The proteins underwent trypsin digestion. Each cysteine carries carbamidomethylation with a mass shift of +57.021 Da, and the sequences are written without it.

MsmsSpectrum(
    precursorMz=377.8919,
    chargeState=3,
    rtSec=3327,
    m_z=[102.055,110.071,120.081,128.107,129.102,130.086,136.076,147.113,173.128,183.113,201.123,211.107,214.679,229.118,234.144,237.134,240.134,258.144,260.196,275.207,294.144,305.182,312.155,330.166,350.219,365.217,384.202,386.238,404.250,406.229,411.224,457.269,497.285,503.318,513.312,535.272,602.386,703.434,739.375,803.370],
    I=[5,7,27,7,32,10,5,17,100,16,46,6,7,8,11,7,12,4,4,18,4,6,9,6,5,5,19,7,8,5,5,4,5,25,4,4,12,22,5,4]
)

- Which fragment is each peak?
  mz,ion
173.128,a2
201.123,b2
129.102,y1-H2O
503.318,y4
703.434,y6
275.207,y2
147.113,y1
183.113,b2-H2O
602.386,y5
240.134,int. EK-H2O
130.086,y1-NH3
312.155,b3-H2O
229.118,int. VE
404.250,y3
386.238,y3-H2O
330.166,b3
211.107,int. VE-H2O
102.055,immonium E
411.224,b4-H2O
457.269,y8-H2O^2
258.144,int. EK

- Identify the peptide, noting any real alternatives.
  {"TVEVTVVEKK": "very high, 99%"}